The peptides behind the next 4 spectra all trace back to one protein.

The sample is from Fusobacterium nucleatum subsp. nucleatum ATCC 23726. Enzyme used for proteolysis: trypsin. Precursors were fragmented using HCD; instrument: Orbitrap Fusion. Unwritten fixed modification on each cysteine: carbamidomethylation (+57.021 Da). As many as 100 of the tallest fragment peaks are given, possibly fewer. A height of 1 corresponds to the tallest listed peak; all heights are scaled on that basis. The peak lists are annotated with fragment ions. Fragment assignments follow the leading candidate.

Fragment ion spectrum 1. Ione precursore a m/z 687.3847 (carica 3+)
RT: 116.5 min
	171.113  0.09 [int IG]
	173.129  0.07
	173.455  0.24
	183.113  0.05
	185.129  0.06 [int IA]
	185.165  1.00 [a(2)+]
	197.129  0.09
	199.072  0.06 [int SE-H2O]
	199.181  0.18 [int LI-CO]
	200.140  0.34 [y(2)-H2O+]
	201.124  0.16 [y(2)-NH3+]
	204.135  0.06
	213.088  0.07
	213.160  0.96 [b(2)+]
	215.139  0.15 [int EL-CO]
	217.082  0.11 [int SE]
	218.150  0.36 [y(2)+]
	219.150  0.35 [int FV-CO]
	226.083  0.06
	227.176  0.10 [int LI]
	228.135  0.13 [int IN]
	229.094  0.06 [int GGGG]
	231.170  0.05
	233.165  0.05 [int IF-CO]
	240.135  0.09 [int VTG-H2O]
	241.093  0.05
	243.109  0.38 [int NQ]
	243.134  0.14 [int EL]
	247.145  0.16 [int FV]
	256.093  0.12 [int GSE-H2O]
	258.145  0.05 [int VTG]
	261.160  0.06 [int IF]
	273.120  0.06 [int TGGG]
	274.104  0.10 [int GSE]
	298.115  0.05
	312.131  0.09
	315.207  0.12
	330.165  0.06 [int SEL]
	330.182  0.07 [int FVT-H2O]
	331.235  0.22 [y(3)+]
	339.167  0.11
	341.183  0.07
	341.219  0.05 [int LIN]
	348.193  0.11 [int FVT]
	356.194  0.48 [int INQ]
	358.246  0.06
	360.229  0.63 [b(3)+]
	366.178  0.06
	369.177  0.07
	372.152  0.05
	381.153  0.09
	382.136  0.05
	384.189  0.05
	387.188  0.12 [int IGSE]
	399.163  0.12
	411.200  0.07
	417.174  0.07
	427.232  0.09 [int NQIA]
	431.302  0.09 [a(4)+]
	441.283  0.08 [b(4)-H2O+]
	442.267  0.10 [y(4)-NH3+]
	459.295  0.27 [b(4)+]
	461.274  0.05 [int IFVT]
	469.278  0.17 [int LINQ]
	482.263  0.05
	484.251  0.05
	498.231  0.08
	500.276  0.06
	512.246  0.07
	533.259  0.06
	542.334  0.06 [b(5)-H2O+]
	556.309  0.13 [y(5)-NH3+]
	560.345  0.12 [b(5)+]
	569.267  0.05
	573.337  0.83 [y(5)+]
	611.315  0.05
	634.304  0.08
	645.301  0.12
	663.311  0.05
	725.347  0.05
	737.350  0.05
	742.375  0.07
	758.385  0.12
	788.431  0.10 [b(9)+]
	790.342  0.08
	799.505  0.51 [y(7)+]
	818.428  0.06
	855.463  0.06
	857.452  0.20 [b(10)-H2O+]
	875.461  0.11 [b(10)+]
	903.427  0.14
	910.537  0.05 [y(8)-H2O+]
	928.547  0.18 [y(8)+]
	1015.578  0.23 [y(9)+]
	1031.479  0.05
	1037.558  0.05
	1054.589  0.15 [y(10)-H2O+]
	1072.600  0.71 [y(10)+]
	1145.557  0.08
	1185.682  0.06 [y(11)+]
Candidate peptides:
  VIFVTGGGGSIGSELINQIAK (99%)

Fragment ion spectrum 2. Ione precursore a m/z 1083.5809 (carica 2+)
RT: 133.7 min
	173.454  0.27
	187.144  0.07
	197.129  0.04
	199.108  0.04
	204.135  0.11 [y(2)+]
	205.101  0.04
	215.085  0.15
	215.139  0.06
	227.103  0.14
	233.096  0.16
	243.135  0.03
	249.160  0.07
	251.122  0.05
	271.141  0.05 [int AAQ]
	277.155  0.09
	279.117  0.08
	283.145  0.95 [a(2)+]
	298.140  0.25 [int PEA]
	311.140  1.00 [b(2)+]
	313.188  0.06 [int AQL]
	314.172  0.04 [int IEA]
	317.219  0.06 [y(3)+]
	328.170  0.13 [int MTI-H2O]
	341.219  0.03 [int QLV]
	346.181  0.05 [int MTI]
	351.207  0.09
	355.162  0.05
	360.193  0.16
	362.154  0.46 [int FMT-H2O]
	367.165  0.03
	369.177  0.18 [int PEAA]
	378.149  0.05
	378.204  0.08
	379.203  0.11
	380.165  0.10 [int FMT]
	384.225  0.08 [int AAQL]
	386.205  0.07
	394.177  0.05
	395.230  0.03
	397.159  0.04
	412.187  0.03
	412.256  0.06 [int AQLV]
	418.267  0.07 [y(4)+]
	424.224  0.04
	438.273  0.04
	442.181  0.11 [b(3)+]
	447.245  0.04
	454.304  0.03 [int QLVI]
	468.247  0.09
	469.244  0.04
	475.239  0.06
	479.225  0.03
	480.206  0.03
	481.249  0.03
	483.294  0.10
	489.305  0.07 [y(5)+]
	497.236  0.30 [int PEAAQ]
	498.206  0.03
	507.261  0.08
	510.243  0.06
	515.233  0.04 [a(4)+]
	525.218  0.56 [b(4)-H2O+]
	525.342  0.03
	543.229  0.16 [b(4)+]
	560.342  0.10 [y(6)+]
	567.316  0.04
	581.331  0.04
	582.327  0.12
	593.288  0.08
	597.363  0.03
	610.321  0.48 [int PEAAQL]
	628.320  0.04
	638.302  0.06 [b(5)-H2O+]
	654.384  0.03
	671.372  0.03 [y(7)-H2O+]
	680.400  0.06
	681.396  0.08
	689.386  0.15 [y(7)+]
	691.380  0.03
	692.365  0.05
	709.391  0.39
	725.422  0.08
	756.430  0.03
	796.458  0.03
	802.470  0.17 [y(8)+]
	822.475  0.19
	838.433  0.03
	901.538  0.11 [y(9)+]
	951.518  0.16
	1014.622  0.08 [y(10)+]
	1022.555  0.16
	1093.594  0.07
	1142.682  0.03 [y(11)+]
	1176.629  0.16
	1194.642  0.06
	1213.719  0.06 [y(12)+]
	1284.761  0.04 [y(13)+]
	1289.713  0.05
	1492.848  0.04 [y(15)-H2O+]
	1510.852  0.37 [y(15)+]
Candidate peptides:
  YFMTIPEAAQLVIEAATIGK (99%)

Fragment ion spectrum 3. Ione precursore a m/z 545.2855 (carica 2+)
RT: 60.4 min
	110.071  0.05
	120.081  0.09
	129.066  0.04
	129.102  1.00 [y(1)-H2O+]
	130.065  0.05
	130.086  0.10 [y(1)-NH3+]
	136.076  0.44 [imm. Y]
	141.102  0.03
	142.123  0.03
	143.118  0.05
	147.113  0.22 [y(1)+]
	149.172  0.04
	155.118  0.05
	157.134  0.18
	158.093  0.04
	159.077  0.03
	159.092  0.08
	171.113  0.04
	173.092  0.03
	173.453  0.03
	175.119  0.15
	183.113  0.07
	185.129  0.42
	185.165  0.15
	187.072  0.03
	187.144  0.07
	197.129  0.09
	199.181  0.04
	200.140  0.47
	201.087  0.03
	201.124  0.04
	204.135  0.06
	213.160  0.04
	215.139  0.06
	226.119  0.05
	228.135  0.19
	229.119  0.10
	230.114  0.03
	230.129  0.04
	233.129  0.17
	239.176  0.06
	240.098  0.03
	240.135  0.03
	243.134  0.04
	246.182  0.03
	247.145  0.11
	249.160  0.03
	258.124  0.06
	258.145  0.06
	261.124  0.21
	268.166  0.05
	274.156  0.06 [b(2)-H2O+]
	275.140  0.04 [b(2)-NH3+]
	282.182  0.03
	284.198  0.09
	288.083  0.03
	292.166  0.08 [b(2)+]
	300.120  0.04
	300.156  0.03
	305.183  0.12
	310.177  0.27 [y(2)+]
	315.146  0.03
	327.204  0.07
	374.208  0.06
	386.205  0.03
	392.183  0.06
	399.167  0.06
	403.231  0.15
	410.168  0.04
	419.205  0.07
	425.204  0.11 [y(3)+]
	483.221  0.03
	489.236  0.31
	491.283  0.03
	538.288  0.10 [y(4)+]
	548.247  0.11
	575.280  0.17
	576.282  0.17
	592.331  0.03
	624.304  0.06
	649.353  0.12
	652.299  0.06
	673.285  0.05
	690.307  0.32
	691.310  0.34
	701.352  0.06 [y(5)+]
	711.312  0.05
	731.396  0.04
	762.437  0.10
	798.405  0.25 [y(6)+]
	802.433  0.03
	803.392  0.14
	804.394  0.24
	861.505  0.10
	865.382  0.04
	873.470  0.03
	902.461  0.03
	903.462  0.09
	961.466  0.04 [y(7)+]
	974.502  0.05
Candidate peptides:
  KYPYLDYK (99%)

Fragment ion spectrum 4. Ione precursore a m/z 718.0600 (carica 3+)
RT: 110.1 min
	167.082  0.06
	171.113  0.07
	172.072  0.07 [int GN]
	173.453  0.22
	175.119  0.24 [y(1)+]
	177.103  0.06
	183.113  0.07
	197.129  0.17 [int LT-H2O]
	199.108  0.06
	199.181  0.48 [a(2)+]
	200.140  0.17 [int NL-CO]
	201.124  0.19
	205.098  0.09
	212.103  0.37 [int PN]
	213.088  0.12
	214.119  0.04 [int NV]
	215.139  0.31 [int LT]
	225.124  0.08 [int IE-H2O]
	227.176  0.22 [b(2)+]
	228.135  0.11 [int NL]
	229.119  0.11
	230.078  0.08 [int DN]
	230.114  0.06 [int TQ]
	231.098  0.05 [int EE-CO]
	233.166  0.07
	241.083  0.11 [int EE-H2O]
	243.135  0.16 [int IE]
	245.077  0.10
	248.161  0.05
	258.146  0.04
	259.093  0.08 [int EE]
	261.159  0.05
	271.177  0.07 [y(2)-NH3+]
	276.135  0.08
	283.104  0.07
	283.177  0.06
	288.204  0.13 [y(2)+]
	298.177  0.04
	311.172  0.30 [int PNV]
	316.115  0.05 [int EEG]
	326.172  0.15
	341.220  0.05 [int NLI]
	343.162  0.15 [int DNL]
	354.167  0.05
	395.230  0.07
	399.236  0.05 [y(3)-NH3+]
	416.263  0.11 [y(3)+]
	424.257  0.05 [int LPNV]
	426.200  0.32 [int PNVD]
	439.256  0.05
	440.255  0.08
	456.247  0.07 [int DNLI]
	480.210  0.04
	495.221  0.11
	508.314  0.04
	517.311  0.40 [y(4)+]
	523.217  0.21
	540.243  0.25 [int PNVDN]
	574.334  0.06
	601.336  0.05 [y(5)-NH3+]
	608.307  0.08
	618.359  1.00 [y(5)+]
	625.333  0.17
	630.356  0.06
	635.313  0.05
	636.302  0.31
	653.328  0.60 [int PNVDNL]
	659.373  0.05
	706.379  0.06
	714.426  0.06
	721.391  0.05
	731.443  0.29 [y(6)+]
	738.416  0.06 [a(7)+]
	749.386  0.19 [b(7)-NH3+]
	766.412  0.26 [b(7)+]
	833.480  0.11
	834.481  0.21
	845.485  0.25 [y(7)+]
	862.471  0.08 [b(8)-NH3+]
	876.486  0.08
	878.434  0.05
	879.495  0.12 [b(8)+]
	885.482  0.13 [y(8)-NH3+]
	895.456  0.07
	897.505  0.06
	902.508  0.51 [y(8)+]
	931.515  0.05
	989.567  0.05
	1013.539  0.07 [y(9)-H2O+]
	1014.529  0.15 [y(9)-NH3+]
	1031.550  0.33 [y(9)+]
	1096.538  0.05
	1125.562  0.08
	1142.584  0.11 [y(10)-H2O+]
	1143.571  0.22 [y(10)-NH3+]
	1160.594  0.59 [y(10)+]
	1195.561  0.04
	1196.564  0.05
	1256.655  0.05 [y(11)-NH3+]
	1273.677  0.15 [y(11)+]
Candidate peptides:
  ILPNVDNLIEEGNLTTQLR (99%)

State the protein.
Polysaccharide biosynthesis protein (cap5D, D5RFH5).

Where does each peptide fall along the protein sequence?
ILPNVDNLIEEGNLTTQLR (235-253), VIFVTGGGGSIGSELINQIAK (281-301), KYPYLDYK (327-334), YFMTIPEAAQLVIEAATIGK (477-496).

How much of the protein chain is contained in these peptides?
68 of the 607 residues, or 11%.